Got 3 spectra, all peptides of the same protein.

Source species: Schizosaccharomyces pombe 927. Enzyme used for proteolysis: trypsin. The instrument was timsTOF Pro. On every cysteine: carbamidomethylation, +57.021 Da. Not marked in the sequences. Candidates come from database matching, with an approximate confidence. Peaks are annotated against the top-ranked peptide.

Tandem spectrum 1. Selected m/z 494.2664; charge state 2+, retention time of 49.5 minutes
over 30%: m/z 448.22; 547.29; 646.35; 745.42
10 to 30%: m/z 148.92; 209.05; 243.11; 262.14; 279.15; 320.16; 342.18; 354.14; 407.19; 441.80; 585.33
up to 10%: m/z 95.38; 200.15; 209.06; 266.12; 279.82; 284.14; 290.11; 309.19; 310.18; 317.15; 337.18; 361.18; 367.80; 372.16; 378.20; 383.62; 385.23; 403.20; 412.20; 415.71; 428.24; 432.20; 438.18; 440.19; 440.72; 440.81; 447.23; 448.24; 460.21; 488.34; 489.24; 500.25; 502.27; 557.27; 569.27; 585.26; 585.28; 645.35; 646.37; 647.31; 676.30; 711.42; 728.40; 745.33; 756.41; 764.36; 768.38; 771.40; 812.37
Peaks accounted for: y2 = 262.14 | b3 = 342.18 | y7-H2O++ = 428.24 | y3 = 448.22 | internal-VVWD = 500.25 | y4 = 547.29 | y5 = 646.35 | y6 = 745.42
Best match: NQVVVWDK
Estimated confidence: 0.99

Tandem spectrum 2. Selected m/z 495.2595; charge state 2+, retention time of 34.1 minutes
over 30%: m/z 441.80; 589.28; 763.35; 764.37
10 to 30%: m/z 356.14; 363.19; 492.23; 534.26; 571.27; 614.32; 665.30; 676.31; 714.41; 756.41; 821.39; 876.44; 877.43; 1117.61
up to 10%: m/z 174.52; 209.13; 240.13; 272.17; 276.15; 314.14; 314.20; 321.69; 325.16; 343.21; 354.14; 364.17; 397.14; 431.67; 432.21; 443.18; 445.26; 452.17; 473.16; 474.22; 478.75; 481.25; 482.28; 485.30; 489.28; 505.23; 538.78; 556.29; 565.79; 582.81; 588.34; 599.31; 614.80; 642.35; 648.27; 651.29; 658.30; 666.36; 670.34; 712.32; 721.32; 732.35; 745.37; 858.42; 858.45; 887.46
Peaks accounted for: internal-PEE = 356.14 | y3 = 363.19 | internal-SPEE = 443.18 | y4-H2O = 474.22 | y4 = 492.23 | y5-H2O = 571.27 | y5 = 589.28 | y6-H2O = 658.30 | y6 = 676.31 | y7 = 763.35 | y8-H2O = 858.42 | y8 = 876.44
Best match: ILSSPEESK
Estimated confidence: 0.99

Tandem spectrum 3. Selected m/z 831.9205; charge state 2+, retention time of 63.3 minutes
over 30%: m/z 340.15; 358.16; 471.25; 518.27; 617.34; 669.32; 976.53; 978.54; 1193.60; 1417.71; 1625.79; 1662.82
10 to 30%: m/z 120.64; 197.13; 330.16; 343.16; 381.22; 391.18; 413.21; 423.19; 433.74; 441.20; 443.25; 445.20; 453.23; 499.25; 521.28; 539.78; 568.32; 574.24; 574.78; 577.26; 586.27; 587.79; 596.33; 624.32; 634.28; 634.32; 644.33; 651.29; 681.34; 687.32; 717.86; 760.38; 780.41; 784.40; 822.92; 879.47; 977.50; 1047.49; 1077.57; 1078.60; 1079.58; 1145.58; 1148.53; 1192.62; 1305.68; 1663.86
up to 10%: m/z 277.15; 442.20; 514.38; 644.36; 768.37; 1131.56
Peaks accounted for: internal-PV = 197.13 | a3 = 330.16 | b3-H2O = 340.15 | b3 = 358.16 | y3 = 381.22 | a4 = 443.25 | b4-H2O = 453.23 | b4 = 471.25 | y4 = 518.27 | b5 = 586.27 | y10-H2O++ = 587.79 | y5 = 617.34 | y11-H2O++ = 644.33 | b6-H2O = 669.32 | b6 = 687.32 | y12++ = 717.86 | y6 = 780.41 | prec-H2O++ = 822.92 | y7 = 879.47 | y8 = 976.53 | y9 = 1077.57 | b10 = 1145.58 | y10 = 1192.62 | y11 = 1305.68 | y12-NH3 = 1417.71
Best match: EVELDTPVYVHYAK
Estimated confidence: 0.99

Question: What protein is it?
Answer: Signal peptidase complex subunit 3 (spc3, Q10259).

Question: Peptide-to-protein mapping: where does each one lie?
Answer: EVELDTPVYVHYAK (38-51), NQVVVWDK (106-113), ILSSPEESK (114-122).

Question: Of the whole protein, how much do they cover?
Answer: Of the 185 residues in the protein, the peptides cover 31, or 17%.